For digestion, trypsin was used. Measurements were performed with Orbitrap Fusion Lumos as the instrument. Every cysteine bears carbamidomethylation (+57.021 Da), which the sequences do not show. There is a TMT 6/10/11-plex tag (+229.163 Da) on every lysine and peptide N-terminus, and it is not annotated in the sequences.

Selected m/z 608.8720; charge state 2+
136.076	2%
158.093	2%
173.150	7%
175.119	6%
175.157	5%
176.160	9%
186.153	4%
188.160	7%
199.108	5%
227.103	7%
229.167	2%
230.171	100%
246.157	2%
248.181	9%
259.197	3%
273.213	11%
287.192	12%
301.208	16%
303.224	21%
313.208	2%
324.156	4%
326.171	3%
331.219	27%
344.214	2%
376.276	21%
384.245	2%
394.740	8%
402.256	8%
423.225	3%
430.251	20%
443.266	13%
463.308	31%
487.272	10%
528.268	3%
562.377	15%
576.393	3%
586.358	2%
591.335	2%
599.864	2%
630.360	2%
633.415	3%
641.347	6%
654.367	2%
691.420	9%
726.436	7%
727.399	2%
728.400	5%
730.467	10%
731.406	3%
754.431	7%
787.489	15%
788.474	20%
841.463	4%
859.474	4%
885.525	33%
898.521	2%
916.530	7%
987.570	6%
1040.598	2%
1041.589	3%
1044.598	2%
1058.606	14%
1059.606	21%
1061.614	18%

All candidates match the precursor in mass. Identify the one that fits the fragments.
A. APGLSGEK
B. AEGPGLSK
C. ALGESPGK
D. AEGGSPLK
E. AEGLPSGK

AEGPGLSK (B).

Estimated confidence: 0.99
Assignments: whole tag 230.17, a1 273.21, b1 301.21, y1 376.28, a2 402.26, b2 430.25, y2 463.31, b3 487.27, y3 576.39, p-H2O^2+ 599.86, y4 633.42, b5 641.35, a6 726.44, y5 730.47, b6 754.43, y6 787.49, b7 841.46, y7-H2O 898.52, y7 916.53